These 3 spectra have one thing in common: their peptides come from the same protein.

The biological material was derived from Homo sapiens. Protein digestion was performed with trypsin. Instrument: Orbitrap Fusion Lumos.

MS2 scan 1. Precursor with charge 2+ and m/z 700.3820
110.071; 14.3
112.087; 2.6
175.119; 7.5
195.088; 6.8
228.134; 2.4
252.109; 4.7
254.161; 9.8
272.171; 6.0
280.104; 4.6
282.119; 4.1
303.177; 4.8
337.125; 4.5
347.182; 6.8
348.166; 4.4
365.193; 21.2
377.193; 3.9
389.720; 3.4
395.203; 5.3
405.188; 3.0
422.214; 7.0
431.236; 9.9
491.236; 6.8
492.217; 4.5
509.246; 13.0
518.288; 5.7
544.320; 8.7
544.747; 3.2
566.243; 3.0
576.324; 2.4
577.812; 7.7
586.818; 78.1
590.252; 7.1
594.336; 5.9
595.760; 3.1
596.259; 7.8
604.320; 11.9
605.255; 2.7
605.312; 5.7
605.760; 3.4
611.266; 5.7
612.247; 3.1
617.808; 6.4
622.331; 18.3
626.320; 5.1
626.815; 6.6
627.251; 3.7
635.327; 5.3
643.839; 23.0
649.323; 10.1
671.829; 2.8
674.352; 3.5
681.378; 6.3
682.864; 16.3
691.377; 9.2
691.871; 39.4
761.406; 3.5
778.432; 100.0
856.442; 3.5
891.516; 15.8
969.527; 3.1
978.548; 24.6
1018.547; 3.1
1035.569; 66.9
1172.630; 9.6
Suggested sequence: INHGSLPHLQQR
Reliability: 0.99
Fragment ions: {"immonium H": 110.071, "immonium R-NH3": 112.087, "y(1)": 175.119, "internal-HG": 195.088, "b(2)": 228.134, "internal-NH": 252.109, "internal-HGS": 282.119, "y(2)": 303.177, "b(3)-H2O": 347.182, "b(3)-NH3": 348.166, "b(3)": 365.193, "y(6)++": 389.720, "internal-HGSL": 395.203, "b(4)-NH3": 405.188, "b(4)": 422.214, "y(3)": 431.236, "b(5)-H2O": 491.236, "b(5)-NH3": 492.217, "b(5)": 509.246, "y(9)++": 518.288, "y(4)": 544.320, "y(10)-H2O++": 577.812, "y(10)++": 586.818, "a(6)": 594.336, "b(6)-H2O": 604.320, "b(6)": 622.331, "y(11)-NH3++": 635.327, "y(11)++": 643.839, "y(5)": 681.378, "parent-H2O++": 691.377, "parent-NH3++": 691.871, "y(6)-NH3": 761.406, "y(6)": 778.432, "b(8)": 856.442, "y(7)": 891.516, "b(9)": 969.527, "y(8)": 978.548, "y(9)-NH3": 1018.547, "y(9)": 1035.569, "y(10)": 1172.630}

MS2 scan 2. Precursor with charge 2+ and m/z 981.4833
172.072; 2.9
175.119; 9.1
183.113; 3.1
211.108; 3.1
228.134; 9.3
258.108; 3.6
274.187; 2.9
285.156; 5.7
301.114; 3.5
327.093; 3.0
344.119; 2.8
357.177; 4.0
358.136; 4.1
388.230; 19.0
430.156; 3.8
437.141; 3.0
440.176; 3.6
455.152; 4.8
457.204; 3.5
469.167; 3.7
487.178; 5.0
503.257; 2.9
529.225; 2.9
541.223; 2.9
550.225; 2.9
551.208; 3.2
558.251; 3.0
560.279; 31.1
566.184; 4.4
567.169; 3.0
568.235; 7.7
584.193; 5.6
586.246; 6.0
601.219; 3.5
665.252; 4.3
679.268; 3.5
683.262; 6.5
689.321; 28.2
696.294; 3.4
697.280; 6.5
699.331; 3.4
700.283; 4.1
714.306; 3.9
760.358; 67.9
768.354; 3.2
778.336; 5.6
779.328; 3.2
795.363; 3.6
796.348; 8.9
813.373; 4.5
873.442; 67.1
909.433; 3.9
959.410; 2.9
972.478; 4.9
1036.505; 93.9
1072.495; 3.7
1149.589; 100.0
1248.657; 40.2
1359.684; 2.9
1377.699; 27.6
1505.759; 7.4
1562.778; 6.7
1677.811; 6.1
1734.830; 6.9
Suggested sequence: INGDGQEVLYLAEGDNVR
Reliability: 0.99
Fragment ions: {"internal-NG": 172.072, "y(1)": 175.119, "b(2)-NH3": 211.108, "b(2)": 228.134, "internal-QE": 258.108, "y(2)": 274.187, "b(3)": 285.156, "internal-DGQ": 301.114, "internal-NGDG": 344.119, "internal-QEV": 357.177, "internal-GDGQ": 358.136, "y(3)": 388.230, "internal-DGQE": 430.156, "b(5)-NH3": 440.176, "b(5)": 457.204, "y(4)": 503.257, "y(5)": 560.279, "b(6)-NH3": 568.235, "y(6)": 689.321, "b(7)-H2O": 696.294, "b(7)-NH3": 697.280, "b(7)": 714.306, "y(7)": 760.358, "b(8)-H2O": 795.363, "b(8)-NH3": 796.348, "b(8)": 813.373, "y(8)": 873.442, "b(9)-NH3": 909.433, "parent-H2O++": 972.478, "y(9)": 1036.505, "b(10)-NH3": 1072.495, "y(10)": 1149.589, "y(11)": 1248.657, "y(12)-H2O": 1359.684, "y(12)": 1377.699, "y(13)": 1505.759, "y(14)": 1562.778, "y(15)": 1677.811, "y(16)": 1734.830}

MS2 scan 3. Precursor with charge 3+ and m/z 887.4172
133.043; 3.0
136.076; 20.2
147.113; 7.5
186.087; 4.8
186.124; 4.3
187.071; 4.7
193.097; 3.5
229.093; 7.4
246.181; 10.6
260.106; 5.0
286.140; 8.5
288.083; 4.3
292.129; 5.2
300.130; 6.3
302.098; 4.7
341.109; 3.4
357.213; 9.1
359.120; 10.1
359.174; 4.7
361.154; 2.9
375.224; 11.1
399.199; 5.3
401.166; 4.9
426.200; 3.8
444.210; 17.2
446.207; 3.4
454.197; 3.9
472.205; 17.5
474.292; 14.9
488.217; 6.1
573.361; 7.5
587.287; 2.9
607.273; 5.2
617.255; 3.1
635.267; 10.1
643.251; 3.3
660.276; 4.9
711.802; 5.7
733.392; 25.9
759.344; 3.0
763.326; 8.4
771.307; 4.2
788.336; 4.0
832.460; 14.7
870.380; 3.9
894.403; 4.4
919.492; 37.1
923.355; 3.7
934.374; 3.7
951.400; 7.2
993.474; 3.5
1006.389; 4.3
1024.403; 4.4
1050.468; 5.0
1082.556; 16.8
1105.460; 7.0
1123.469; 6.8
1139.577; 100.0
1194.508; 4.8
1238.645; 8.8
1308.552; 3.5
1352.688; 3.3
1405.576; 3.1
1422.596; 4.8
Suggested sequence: ADDGLYQC[+57.0215]TVANNVGYSVC[+57.0215]VVEVK
Reliability: 0.99
Fragment ions: {"immonium C(cam)": 133.043, "immonium Y": 136.076, "y(1)": 147.113, "internal-AN": 186.087, "b(2)": 187.071, "internal-NN": 229.093, "y(2)": 246.181, "internal-VC[+57.0215]": 260.106, "internal-DGL": 286.140, "internal-DDG": 288.083, "internal-YQ": 292.129, "internal-ANN": 300.130, "b(3)": 302.098, "b(4)-H2O": 341.109, "y(3)-H2O": 357.213, "b(4)": 359.120, "internal-VC[+57.0215]V": 359.174, "internal-C[+57.0215]TV": 361.154, "y(3)": 375.224, "internal-VANN": 399.199, "internal-DDGL": 401.166, "a(5)": 444.210, "internal-SVC[+57.0215]V": 446.207, "b(5)-H2O": 454.197, "b(5)": 472.205, "y(4)": 474.292, "internal-C[+57.0215]VVE": 488.217, "y(5)": 573.361, "a(6)": 607.273, "b(6)-H2O": 617.255, "b(6)": 635.267, "y(6)": 733.392, "b(7)": 763.326, "y(7)": 832.460, "y(8)": 919.492, "b(8)": 923.355, "b(9)-H2O": 1006.389, "b(9)": 1024.403, "y(9)": 1082.556, "b(10)-H2O": 1105.460, "b(10)": 1123.469, "y(10)": 1139.577, "b(11)": 1194.508, "y(11)": 1238.645, "b(12)": 1308.552, "y(12)": 1352.688, "b(13)-NH3": 1405.576, "b(13)": 1422.596}

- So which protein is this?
  V-set and immunoglobulin domain-containing protein 8 (VSIG8, P0DPA2).

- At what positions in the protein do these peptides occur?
  INGDGQEVLYLAEGDNVR (24-41), INHGSLPHLQQR (85-96), ADDGLYQCTVANNVGYSVCVVEVK (232-255).

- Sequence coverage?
  They cover 13% of the protein, 54 of its 414 residues.